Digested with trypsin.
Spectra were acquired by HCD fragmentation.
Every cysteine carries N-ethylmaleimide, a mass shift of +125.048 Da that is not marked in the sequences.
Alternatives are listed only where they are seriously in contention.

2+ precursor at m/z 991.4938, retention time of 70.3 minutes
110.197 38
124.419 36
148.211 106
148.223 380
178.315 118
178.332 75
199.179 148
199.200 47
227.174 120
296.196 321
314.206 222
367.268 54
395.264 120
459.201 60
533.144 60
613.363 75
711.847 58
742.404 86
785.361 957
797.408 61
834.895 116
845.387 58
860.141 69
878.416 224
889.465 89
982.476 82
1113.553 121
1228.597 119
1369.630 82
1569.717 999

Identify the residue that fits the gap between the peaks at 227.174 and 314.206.
The match is serine (S): gap 87.032, residue mass 87.032.

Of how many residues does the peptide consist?
17 residues long.

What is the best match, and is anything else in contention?
ILSVPEDDSHFELRPVE
Probability: 99%

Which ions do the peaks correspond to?
y5 = 613.363, y6 = 742.404, y7 = 889.465, y9 = 1113.553, y10 = 1228.597, y13 = 1569.717, y13++ = 785.361, y14++ = 834.895, y15++ = 878.416, b2 = 227.174, b3 = 314.206, b12 = 1369.630, b3-H2O = 296.196, b4-H2O = 395.264, a2 = 199.179, prec-H2O++ = 982.476

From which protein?
Pyruvate kinase (Rt10032_c21g6476, A0A511KQ11, Rhodotorula toruloides), residues 554 to 570 (not unique: other genes encoding it, 2).

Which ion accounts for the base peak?
You are looking at y13 at m/z 1569.717, which corresponds to the last 13 residues (PEDDSHFELRPVE), charge 1+.